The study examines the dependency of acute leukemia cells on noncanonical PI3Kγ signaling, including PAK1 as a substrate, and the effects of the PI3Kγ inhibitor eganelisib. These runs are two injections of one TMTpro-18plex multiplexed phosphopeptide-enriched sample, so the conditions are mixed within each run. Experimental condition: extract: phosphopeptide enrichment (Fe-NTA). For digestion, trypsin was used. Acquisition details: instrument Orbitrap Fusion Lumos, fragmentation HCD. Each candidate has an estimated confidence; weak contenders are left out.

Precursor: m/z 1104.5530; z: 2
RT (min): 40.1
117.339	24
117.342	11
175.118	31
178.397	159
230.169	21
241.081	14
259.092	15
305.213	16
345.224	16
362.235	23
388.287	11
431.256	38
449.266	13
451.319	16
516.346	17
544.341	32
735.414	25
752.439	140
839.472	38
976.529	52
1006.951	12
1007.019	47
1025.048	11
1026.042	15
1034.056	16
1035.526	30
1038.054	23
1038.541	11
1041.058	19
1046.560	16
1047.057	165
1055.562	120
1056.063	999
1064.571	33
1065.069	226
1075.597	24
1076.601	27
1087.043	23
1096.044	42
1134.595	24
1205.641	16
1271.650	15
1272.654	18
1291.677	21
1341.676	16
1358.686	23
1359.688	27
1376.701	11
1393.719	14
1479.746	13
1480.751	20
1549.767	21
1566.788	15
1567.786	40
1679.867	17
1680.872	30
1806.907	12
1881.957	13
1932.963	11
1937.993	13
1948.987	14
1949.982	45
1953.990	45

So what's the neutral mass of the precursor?
2207.091 Da [(m/z − 1.00728) × 2].

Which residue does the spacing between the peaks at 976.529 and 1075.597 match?
Peak-to-peak difference 99.068; matches valine (V), residue mass 99.068.

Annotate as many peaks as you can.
[(175.118, "y1+"), (305.213, "tag ion"), (345.224, "y3+"), (362.235, "b1+"), (431.256, "b2-H3PO4+"), (544.341, "b3-H3PO4+"), (735.414, "y7-NH3+"), (752.439, "y7+"), (839.472, "y8+"), (976.529, "y9+"), (1035.526, "b8-H3PO4+"), (1055.562, "p-H3PO4++"), (1075.597, "y10+"), (1076.601, "y10+ isotope"), (1096.044, "p-NH3++"), (1134.595, "b9-H3PO4+"), (1271.650, "b10-H3PO4+"), (1272.654, "b10-H3PO4+ isotope"), (1291.677, "y12+"), (1358.686, "b11-H3PO4+"), (1359.688, "b11-H3PO4+ isotope"), (1479.746, "y14+"), (1480.751, "y14+ isotope"), (1549.767, "y15-NH3+"), (1566.788, "y15+"), (1679.867, "y16+"), (1680.872, "y16+ isotope")]

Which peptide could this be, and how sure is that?
(tmtpro)-GS(ph)ISSTSEVHSPPNVGLR
Posterior probability: 0.95

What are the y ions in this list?
y1, y3, y7, y8, y9, y10, y12, y14, y15 and y16.

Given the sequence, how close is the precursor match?
Referenced to the computed m/z of 1104.5527, the error is +0.3 ppm.